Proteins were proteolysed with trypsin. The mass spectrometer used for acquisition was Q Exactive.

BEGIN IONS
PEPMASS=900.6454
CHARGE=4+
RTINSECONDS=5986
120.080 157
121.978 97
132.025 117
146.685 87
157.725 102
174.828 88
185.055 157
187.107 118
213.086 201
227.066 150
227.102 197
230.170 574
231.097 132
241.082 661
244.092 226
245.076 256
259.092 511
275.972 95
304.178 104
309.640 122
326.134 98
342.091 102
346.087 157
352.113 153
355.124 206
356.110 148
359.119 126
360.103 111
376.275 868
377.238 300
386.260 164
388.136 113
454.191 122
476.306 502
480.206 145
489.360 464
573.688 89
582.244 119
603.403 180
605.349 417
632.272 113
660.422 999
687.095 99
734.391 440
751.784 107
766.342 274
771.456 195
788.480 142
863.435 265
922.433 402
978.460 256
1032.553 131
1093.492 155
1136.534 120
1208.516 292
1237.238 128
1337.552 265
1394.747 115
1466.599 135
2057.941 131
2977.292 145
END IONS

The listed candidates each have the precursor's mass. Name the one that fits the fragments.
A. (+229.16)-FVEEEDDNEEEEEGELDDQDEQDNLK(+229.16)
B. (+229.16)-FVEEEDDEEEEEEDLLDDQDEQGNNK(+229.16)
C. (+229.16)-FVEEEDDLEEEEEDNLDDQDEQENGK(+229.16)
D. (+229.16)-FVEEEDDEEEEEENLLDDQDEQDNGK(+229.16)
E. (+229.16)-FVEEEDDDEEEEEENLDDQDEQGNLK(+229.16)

(+229.16)-FVEEEDDDEEEEEENLDDQDEQGNLK(+229.16) (E). b and y ions with a match: 10 for A, 8 for B, 8 for C, 8 for D and 16 for E.

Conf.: secure, 99%
Fragment annotation: [(660.422, "y4"), (376.275, "y1"), (241.082, "internal-EE-H2O"), (230.170, "cleaved tag"), (259.092, "internal-EE"), (476.306, "b2"), (489.360, "y2"), (734.391, "b4"), (605.349, "b3"), (377.238, "b1"), (1208.516, "b8"), (863.435, "b5"), (1337.552, "b9"), (978.460, "b6"), (245.076, "internal-ED"), (244.092, "internal-EN"), (771.456, "y5-NH3"), (603.403, "y3"), (120.080, "Imm-F"), (346.087, "internal-DDD"), (1093.492, "b7"), (227.066, "internal-ED-H2O"), (788.480, "y5"), (1466.599, "b10"), (231.097, "internal-EE-CO"), (1032.553, "y7"), (359.119, "internal-DDQ"), (388.136, "internal-EEE"), (360.103, "internal-EDD"), (342.091, "internal-EDD-H2O")]